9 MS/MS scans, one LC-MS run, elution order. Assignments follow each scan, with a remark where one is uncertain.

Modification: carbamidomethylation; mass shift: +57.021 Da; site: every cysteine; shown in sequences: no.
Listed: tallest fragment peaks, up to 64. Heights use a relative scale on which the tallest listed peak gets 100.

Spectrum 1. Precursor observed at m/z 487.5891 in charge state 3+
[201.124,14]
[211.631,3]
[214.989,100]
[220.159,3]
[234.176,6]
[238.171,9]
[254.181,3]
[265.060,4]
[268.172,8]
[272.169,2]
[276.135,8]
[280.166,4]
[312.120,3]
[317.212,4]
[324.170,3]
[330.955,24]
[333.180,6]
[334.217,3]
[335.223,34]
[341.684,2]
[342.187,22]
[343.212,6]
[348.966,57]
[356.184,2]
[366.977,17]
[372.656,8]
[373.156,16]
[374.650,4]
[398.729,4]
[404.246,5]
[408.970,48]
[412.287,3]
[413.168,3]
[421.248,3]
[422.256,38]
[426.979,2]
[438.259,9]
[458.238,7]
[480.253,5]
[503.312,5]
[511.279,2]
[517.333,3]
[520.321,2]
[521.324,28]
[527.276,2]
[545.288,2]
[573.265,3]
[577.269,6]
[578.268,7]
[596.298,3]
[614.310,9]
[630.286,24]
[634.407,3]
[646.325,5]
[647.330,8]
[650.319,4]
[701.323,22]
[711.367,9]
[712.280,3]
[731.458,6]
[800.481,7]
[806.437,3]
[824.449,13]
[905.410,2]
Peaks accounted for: y4+ = 422.26, y3+ = 335.22, y5+ = 521.32, y2+ = 238.17, y8-H3PO4+ = 800.48, y7+ = 731.46, y5-H2O+ = 503.31, y4-H2O+ = 404.25, y3-H2O+ = 317.21, b3-H2O+ = 312.12, y6+ = 634.41, b4-H2O+ = 413.17, y10-H3PO4++ = 517.33, y2-H2O+ = 220.16, b6-H2O+ = 712.28, y4++ = 211.63, b5-H2O+ = 545.29
Candidate sequences:
1. EAETK(+4)S(ph)PLVSPSK(+4)	moderate
2. EAET(ph)K(+4)SPLVSPSK(+4)	very low
The site of the modification is ambiguous.

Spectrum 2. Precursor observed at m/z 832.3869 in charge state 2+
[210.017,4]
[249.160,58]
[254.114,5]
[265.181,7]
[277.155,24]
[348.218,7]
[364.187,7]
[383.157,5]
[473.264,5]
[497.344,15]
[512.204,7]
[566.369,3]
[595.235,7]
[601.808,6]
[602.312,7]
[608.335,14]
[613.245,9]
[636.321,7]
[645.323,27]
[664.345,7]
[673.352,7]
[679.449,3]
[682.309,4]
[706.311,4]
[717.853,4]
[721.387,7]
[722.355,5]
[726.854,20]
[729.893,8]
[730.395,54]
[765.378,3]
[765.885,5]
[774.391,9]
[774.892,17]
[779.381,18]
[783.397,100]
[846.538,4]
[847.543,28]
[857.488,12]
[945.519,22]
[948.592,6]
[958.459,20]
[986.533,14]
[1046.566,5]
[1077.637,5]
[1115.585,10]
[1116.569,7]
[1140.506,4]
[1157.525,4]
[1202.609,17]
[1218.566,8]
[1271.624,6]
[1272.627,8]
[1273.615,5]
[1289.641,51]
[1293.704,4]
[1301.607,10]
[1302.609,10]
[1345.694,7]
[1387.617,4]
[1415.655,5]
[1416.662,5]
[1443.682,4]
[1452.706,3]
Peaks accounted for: p-H3PO4++ = 783.40, a2+ = 249.16, y11-H3PO4+ = 1289.64, y11-H3PO4++ = 645.32, b2+ = 277.16, b8+ = 958.46, y12-H3PO4++ = 726.85, y10-H3PO4+ = 1202.61, y8-H3PO4+ = 986.53, y5-H3PO4+ = 608.34, y7-H3PO4+ = 857.49, b11-H3PO4+ isotope = 1302.61, b11-H3PO4+ = 1301.61, b10+ = 1218.57, y2+ = 265.18, y10-H3PO4++ isotope = 602.31, y3-H3PO4+ = 348.22, b3+ = 364.19, y10-H3PO4++ = 601.81, b12-H3PO4+ isotope = 1416.66, b12-H3PO4+ = 1415.66, y11+ = 1387.62, y5+ = 706.31, y12-H3PO4+ = 1452.71
Candidate sequences:
1. LYSSEESR(+6)PYT(ph)NK(+4)	very high
Precursor error: +3.4 ppm
Bond coverage: 5 of 12

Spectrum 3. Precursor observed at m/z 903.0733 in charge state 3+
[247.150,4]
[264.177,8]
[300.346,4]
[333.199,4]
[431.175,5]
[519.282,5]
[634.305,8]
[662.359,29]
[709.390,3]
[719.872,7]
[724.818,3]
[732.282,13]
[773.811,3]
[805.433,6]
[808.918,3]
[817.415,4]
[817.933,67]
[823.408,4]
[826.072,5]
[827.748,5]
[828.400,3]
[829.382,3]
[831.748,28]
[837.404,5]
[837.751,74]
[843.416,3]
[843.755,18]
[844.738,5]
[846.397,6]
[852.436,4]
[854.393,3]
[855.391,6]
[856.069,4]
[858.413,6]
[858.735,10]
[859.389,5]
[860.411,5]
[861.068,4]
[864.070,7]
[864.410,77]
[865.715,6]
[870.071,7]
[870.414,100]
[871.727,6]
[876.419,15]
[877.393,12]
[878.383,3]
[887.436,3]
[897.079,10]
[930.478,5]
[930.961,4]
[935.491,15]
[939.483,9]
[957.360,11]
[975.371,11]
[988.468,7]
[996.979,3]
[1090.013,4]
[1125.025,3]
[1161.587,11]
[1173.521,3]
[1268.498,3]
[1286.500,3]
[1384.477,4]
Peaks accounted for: p-H3PO4+++ = 870.41, y15++ = 817.93, y12++ = 662.36, y9+ = 935.49, b5+ = 732.28, b8-H3PO4+ = 975.37, y11+ = 1161.59, y18-H3PO4++ = 939.48, b5-H3PO4+ = 634.31, b2+ = 264.18, y18++ = 988.47, y13++ = 719.87, b4-H3PO4+ = 519.28, b3+ = 431.18, b2-NH3+ = 247.15, b3-H3PO4+ = 333.20, y16-H3PO4++ = 852.44, y7+ = 709.39, b12++ = 773.81, b12-H3PO4++ = 724.82, y21-H3PO4++ = 1173.52
Candidate sequences:
1. TR(+6)S(ph)WDSSS(ph)PVDR(+6)PEPEAASPTTR(+6)	high
Precursor error: +5.9 ppm
Bond coverage: 9 of 22

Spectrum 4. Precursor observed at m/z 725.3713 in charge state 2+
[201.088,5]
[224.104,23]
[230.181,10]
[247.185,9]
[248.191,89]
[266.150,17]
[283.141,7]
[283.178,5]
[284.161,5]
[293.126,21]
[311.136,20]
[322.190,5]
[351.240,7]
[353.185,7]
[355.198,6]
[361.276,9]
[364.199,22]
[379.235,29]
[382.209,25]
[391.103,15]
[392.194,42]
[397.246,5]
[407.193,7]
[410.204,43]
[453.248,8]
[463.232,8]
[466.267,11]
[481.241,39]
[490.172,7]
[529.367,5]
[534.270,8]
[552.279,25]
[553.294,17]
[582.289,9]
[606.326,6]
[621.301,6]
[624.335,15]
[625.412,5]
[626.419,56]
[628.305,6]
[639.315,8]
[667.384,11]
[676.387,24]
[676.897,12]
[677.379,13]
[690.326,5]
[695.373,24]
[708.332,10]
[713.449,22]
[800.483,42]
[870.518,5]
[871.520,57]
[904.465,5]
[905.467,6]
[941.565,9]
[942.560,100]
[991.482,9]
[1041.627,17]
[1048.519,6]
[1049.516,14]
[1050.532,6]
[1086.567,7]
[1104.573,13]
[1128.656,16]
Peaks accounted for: y10+ = 942.56, y2+ = 248.19, y9+ = 871.52, y6+ = 626.42, b5-H3PO4+ = 410.20, y8+ = 800.48, b6-H3PO4+ = 481.24, int. PPAI = 379.24, b7-H3PO4+ = 552.28, p-H3PO4++ = 676.39, b3-H3PO4+ = 224.10, y7+ = 713.45, b4-H3PO4+ = 311.14, y11+ = 1041.63, int. PPA = 266.15, y12+ = 1128.66, b4-H2O+ = 391.10, b13-H3PO4+ = 1104.57, y2-H2O+ = 230.18, b12-H3PO4+ = 991.48, y3+ = 361.28, b8-H3PO4+ = 639.32, b5-H2O+ = 490.17, int. SPPA = 353.19, int. PSVA = 355.20, int. PSV = 284.16, y5+ = 529.37
Candidate sequences:
1. GS(ph)PSVAASSPPAIPK(+4)	very high
Precursor error: +4.6 ppm
Bond coverage: 10 of 14

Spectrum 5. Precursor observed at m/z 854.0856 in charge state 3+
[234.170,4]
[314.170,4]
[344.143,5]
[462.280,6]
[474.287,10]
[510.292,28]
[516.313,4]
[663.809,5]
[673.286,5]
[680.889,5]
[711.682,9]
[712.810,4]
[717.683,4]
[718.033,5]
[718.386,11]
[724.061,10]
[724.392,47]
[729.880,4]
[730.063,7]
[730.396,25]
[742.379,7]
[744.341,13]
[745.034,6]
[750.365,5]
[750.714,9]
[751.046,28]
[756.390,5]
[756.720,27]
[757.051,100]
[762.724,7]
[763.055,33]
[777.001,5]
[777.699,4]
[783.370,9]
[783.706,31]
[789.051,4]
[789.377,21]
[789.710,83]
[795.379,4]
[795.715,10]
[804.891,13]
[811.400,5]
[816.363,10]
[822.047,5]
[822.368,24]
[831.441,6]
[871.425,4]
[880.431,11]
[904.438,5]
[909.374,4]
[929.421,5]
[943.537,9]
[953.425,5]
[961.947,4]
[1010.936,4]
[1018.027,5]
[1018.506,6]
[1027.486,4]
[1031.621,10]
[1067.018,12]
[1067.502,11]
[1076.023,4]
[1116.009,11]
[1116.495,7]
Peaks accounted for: none made
Candidate sequences: none found

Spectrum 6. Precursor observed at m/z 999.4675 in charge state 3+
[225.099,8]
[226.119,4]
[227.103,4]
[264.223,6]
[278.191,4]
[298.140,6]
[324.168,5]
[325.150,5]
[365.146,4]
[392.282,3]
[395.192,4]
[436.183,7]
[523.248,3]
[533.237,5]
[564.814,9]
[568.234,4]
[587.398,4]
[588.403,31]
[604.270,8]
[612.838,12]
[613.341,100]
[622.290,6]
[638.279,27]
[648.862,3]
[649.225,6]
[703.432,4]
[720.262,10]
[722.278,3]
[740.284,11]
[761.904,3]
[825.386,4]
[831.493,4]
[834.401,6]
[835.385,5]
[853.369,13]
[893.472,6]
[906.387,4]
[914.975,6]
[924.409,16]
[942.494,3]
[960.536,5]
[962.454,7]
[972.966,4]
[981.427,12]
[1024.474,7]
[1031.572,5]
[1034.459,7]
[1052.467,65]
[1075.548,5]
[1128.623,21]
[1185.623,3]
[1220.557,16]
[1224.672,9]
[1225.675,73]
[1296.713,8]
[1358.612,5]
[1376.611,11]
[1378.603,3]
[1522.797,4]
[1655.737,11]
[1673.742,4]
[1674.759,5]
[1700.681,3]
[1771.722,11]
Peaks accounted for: y11++ = 613.34, y11+ = 1225.68, b11+ = 1052.47, y5+ = 588.40, int. PPAEQD = 638.28, y10+ = 1128.62, b9+ = 924.41, b13+ = 1220.56, b8+ = 853.37, b10+ = 981.43, b15-H3PO4+ = 1376.61, b7+ = 740.28, b18+ = 1771.72, y10++ = 564.81, y12+ = 1296.71, b2+ = 225.10, b11-H2O+ = 1034.46, a11+ = 1024.47, int. PEA = 298.14, int. PASS(ph)PE = 649.23, y2+ = 264.22, b3+ = 324.17, y8+ = 960.54, y9+ = 1031.57, b18-H3PO4+ isotope = 1674.76, y14+ = 1522.80, b5+ = 568.23, int. PE = 227.10, b18-H3PO4+ = 1673.74, int. PEAP = 395.19, y18++ = 972.97, y7+ = 831.49, y6+ = 703.43, int. GAP = 226.12, y3+ = 392.28, y14++ = 761.90, b17+ = 1700.68, int. PPAEQ = 523.25, b7-H2O+ = 722.28, y12++ = 648.86
Candidate sequences:
1. SHVEDGDIAGAPASS(ph)PEAPPAEQDPVQLK(+4)	moderate
2. SHVEDGDIAGAPAS(ph)SPEAPPAEQDPVQLK(+4)	very low
The site of the modification is ambiguous.

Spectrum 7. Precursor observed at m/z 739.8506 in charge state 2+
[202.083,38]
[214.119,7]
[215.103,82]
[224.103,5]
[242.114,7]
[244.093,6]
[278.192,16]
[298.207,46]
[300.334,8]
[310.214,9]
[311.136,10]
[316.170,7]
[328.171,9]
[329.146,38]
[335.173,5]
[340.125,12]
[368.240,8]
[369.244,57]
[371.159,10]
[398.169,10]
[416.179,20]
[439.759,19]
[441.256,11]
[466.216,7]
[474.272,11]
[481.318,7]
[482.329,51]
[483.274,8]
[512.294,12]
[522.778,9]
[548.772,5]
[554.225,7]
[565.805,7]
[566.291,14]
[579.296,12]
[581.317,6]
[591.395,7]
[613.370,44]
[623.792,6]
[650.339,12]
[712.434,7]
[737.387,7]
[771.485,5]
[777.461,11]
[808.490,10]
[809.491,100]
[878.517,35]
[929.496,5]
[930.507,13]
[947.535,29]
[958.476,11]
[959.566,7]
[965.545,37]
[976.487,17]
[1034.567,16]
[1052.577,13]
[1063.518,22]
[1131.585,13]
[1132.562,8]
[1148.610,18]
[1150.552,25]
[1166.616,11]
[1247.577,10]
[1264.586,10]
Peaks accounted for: y7+ = 809.49, b2+ = 215.10, y3+ = 369.24, y4+ = 482.33, y2+ = 298.21, y5+ = 613.37, int. NS = 202.08, b3+ = 329.15, y9-H3PO4+ = 965.55, y8-H3PO4+ = 878.52, y10+ = 1150.55, y9+ = 1063.52, b4+ = 416.18, y8-H3PO4++ = 439.76, y8+ = 976.49, y10-H3PO4+ = 1052.58, int. PVMLA = 512.29, y11-H3PO4+ = 1166.62, int. PVML = 441.26, y8-H2O+ = 958.48, y11+ = 1264.59, b3-H2O+ = 311.14, b4-H2O+ = 398.17, y11-NH3+ = 1247.58, int. PVM = 328.17, y9-H3PO4++ = 483.27, y6+ = 712.43, int. MLA = 316.17, int. VN = 214.12, y11-H2O++ = 623.79
Candidate sequences:
1. DVNSSS(ph)PVMLAFK(+4)	very high
Precursor error: +2.7 ppm
Bond coverage: 10 of 12

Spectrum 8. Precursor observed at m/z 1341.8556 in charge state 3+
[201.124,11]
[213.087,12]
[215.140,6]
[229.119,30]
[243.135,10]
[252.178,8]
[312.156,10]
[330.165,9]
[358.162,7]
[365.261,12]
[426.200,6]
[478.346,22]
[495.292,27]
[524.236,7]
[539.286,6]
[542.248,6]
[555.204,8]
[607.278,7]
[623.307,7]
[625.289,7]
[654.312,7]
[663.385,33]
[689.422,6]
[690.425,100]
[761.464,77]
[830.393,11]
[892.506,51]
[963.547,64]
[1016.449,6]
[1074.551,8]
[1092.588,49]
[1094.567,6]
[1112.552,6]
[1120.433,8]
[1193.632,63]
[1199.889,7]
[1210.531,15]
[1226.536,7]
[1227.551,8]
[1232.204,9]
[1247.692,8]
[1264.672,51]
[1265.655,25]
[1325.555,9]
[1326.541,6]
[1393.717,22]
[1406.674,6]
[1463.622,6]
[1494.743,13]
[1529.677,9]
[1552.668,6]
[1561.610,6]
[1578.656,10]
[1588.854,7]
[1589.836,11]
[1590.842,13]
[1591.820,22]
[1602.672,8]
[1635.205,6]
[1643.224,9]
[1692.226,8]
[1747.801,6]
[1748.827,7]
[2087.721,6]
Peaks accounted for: y6+ = 690.43, y7+ = 761.46, y9+ = 963.55, y11+ = 1193.63, y8+ = 892.51, y12+ = 1264.67, y10+ = 1092.59, b2+ = 229.12, y4+ = 478.35, y13+ = 1393.72, y14+ = 1494.74, int. PD = 213.09, y3+ = 365.26, a2+ = 201.12, a3+ = 330.17, b9+ = 1120.43, y2+ = 252.18, b6-H3PO4+ = 625.29, b5-H2O+ = 524.24, b3+ = 358.16, b18+ = 2087.72, b5+ = 542.25
Candidate sequences:
1. IDEPST(ph)PYHSMM(ox)GDDEDACS(ph)DTEATEAMAPDILAR(+6)	very low
2. IDEPST(ph)PYHSM(ox)MGDDEDACS(ph)DTEATEAMAPDILAR(+6)	very low
3. IDEPST(ph)PYHS(ph)M(ox)MGDDEDACSDTEATEAMAPDILAR(+6)	very low
4. IDEPSTPYHS(ph)M(ox)MGDDEDACS(ph)DTEATEAMAPDILAR(+6)	very low
The site of the modification is ambiguous.

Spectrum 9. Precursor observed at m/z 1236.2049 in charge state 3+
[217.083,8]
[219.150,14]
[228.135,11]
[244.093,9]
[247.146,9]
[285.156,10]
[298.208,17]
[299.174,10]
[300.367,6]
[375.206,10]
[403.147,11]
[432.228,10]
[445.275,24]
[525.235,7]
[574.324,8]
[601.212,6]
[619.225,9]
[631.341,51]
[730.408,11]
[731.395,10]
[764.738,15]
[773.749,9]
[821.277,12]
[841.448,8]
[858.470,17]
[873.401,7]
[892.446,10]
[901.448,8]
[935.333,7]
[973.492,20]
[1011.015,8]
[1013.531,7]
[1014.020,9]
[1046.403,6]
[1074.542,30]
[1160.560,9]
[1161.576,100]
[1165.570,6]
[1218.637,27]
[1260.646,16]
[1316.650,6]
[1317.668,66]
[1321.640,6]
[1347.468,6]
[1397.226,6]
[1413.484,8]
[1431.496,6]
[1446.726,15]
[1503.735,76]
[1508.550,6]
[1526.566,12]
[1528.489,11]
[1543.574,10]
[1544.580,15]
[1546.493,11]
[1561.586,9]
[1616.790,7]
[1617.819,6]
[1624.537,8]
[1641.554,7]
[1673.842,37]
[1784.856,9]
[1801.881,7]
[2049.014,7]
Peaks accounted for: y10+ = 1161.58, y14+ = 1503.74, y12+ = 1317.67, y5+ = 631.34, y16+ = 1673.84, y9+ = 1074.54, y3+ = 445.28, y8+ = 973.49, y7+ = 858.47, y2+ = 298.21, y11+ = 1260.65, y13+ = 1446.73, int. FV-CO = 219.15, b8+ = 821.28, int. VQ = 228.14, y6+ = 730.41, b14-H2O+ = 1528.49, b14+ = 1546.49, b4+ = 403.15, int. FVQG = 432.23, int. VQG = 285.16, int. FVQ = 375.21, y17-H2O++ = 892.45, int. QGL = 299.17, int. DQ = 244.09, y17-NH3+ = 1784.86, b6+ = 619.23, int. FV = 247.15, b15-H3PO4+ = 1561.59, y17++ = 901.45, y7-NH3+ = 841.45, y4+ = 574.32, b2+ = 217.08, y17+ = 1801.88, b15-H2O+ = 1641.55, b9+ = 935.33, b6-H2O+ = 601.21, b13-H3PO4+ = 1347.47
Candidate sequences:
1. TDADSESDNS(ph)DNNTIFVQGLGEGVSTDQVGEFFK(+4)	high
Precursor error: +4.0 ppm
Bond coverage: 21 of 33

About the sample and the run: Source organism: Homo sapiens. Sample details: strain: Jurkat (CD22BBz CAR clone) co-incubated with NALM6; material: cells; time: 15 min co-incubation; extract: phosphopeptides (TiO2 and Fe-NTA enrichment); fraction: high pH fraction 11. Protein digestion was performed with trypsin. Instrument: Q Exactive HF-X; fragmentation: HCD.